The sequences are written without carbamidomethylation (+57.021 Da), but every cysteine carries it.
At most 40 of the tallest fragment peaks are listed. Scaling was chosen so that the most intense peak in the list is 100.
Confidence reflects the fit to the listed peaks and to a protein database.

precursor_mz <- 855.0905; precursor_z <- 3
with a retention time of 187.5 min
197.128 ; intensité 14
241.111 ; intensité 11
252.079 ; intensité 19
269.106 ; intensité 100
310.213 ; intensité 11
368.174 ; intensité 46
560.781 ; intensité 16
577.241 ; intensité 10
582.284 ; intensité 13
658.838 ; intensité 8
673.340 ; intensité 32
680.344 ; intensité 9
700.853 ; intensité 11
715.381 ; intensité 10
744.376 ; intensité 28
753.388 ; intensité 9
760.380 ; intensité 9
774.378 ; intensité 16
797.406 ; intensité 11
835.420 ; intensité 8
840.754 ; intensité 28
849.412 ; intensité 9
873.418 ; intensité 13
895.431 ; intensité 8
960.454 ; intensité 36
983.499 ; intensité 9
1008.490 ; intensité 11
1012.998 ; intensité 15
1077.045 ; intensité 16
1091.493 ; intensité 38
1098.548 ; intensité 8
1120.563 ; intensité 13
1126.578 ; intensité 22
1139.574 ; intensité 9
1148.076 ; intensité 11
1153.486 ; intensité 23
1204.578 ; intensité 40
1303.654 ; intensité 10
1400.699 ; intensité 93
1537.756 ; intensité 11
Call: MHVK[Carbamyl]SEASLHPVLMSEAPWNTR
Chance of being right: 65%
Not ruled out: [Carbamyl]-MHVKSEASLHPVLMSEAPWNTR - 30%
Protein: Actin-like protein 6A (ACTL6A, O96019)
Taxon: Homo sapiens
Marked peaks (top candidate): 197.128 int(PV); 241.111 a2; 269.106 b2; 310.213 int(PVL); 368.174 b3; 582.284 b10(2+); 673.340 y5; 680.344 b12(2+); 700.853 y12(2+); 744.376 y6; 760.380 y13-18(2+); 849.412 precursor-17(3+); 873.418 y7; 960.454 y8; 1008.490 b9-18; 1012.998 y18(2+); 1091.493 y9; 1098.548 y19(2+); 1139.574 y20-17(2+); 1148.076 y20(2+); 1204.578 y10; 1303.654 y11; 1400.699 y12; 1537.756 y13

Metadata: The origin of the sample is Homo sapiens. Recorded for this sample: strain: LoVo. The digestion used trypsin. Fragmentation was done with HCD.